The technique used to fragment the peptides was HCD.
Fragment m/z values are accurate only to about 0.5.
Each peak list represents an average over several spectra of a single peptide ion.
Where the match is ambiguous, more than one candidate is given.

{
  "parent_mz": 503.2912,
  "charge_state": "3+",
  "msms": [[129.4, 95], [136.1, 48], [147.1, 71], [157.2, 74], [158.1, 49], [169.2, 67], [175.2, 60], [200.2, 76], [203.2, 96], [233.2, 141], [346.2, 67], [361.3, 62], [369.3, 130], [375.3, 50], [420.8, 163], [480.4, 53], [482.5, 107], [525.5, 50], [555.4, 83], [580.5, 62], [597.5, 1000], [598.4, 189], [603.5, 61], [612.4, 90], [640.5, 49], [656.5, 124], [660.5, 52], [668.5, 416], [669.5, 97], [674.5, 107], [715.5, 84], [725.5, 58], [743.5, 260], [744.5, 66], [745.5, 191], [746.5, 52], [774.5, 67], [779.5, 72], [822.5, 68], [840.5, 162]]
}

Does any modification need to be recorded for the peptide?
No, none.

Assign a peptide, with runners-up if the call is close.
RLVLDAPSTGHTLK
Confidence: 0.99

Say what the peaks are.
147.1 = y1, 361.3 = y3, 369.3 = b3, 420.8 = y8²⁺, 480.4 = y4-H2O, 482.5 = b4, 555.4 = y5, 580.5 = b5-NH3, 597.5 = b5, 598.4 = b5+i, 640.5 = a6, 656.5 = y6, 668.5 = b6, 669.5 = b6+i, 725.5 = y7-H2O, 743.5 = y7, 744.5 = y7+i, 822.5 = y8-H2O, 840.5 = y8

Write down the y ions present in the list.
y1, y3, y5, y6, y7 and y8.

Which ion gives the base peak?
m/z 597.5: b5, the first 5 residues (RLVLD), charge 1+.

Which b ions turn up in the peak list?
b3, b4, b5 and b6.